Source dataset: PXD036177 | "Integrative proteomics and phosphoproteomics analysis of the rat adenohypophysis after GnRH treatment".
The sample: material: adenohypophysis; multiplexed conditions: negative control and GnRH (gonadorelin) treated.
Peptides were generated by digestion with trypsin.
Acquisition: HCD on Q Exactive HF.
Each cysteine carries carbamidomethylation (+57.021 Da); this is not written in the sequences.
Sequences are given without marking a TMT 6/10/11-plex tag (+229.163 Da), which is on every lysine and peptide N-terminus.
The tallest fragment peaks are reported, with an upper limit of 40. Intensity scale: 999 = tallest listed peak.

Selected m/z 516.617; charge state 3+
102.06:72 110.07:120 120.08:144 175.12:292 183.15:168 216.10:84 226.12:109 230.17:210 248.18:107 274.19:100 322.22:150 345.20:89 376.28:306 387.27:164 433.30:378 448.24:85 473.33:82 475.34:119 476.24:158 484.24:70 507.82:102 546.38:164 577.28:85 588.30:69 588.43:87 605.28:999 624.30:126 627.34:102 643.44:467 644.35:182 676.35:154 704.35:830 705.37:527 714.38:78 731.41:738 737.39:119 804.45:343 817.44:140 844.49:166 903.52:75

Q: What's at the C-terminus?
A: It is arginine (R).

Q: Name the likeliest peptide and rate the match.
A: DMEVLSQEIVR, very strong

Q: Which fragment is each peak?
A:
* 605.28 = b3
* 704.35 = b4
* 731.41 = y6
* 175.12 = y1
* 230.17 = tag ion
* 844.49 = y7
* 387.27 = y3
* 476.24 = b2
* 676.35 = a4
* 817.44 = b5
* 627.34 = y5-NH3
* 274.19 = y2
* 345.20 = b1
* 577.28 = a3
* 448.24 = a2
* 216.10 = int SQ
* 714.38 = y6-NH3
* 102.06 = immonium E